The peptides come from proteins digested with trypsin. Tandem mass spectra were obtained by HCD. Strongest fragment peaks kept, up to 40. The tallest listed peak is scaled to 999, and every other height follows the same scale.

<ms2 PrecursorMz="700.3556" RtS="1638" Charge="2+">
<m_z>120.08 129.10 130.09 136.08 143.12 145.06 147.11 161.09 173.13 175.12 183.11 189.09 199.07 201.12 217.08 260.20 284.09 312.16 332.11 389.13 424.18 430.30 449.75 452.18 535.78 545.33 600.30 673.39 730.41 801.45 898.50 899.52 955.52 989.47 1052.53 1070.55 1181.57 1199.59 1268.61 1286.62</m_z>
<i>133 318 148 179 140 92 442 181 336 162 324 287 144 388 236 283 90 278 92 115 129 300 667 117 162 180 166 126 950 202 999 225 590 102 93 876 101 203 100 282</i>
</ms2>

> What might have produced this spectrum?
ISEN(deam)GPAGQDGILK
Estimated probability: 99%

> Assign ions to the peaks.
898.50  y9
730.41  y7
1070.55  y11
449.75  y9^2
955.52  y10
147.11  y1
201.12  b2
173.13  a2
183.11  b2-H2O
129.10  y1-H2O
430.30  y4
189.09  internal SE-CO
260.20  y2
1286.62  y13
312.16  b3-H2O
217.08  internal SE
1199.59  y12
801.45  y8
545.33  y5
600.30  y12^2
535.78  y11^2
130.09  y1-NH3
199.07  internal SE-H2O
673.39  y6
389.13  internal SEN(deam)G
1181.57  y12-H2O
1268.61  y13-H2O
1052.53  y11-H2O
332.11  internal SEN(deam)

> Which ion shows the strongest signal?
It is y9 at m/z 898.50: the last 9 residues (PAGQDGILK), charge 1+.

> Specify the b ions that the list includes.
b2.

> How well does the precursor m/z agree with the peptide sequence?
By calculation the m/z is 700.3568, which means an error of -1.7 ppm.